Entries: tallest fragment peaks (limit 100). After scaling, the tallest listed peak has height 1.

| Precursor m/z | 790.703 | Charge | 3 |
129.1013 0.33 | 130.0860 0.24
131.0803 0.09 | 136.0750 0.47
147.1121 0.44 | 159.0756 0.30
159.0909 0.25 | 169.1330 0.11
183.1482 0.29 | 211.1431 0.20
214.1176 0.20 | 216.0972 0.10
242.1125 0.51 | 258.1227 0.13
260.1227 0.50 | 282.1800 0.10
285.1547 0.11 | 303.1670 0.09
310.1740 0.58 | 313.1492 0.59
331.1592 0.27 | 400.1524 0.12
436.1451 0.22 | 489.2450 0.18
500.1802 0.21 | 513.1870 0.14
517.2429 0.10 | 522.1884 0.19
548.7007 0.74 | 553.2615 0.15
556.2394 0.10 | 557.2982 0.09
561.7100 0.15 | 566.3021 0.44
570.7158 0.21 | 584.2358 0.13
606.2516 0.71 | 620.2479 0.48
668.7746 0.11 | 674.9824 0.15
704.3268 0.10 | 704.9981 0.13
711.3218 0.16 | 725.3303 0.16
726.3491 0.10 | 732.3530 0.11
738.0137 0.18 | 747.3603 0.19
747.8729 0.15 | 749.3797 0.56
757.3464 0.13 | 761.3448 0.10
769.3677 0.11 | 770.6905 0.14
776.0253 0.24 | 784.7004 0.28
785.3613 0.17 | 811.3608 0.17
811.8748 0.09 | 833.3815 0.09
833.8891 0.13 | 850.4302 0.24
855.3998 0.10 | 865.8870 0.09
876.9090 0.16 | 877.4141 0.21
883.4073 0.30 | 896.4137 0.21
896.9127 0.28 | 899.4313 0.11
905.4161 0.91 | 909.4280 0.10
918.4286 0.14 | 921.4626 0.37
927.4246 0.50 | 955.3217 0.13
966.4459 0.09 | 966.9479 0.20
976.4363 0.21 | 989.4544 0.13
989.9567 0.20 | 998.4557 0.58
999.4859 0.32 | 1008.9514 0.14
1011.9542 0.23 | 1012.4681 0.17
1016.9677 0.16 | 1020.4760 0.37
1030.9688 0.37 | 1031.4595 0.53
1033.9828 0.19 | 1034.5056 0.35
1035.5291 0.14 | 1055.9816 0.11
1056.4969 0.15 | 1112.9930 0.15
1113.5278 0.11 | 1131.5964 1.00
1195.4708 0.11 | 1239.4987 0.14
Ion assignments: 147.1121 y1, 310.1740 y2, 553.2615 y4, 749.3797 y6, 850.4302 y7, 921.4626 y8, 1131.5964 y10, 566.3021 y10^2, 855.3998 y16^2, 927.4246 y18^2, 1020.4760 y19^2, 1055.9816 y20^2, 704.3268 y20^3, 738.0137 y21^3, 159.0756 b2, 260.1227 b3, 331.1592 b4, 517.2429 b5, 1239.4987 b13, 129.1013 y1-H2O, 130.0860 y1-NH3, 732.3530 y6-NH3, 557.2982 y10-H2O^2, 918.4286 y18-H2O^2, 1011.9542 y19-NH3^2, 242.1125 b3-H2O, 313.1492 b4-H2O, 131.0803 a2, 303.1670 a4, 489.2450 a5, 784.7004 precursor-H2O^3, 282.1800 int PLA, 136.0750 Y immonium, 159.0909 W immonium
Interpretation: TGTAWGSGDATPVPLATPVNEYK and a calcium ion in place of two protons (+37.947 Da), position not fixed by the fragments (90%)
Protein match: Guanyl-specific ribonuclease pgl-3 (pgl-3, G5EBV6) | Precursor neutral mass: 2369.087 Da

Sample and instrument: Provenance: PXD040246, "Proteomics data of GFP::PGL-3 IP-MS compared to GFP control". The sample derives from Caenorhabditis elegans. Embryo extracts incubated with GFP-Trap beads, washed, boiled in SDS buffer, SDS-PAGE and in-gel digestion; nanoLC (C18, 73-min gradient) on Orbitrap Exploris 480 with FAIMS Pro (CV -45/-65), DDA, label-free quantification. Conditions of this sample: material: embryos; treatment: heat stress (26 °C); extract: GFP-Trap immunoprecipitation. The peptides result from digestion with trypsin. Instrument and fragmentation method: Orbitrap Exploris 480, HCD.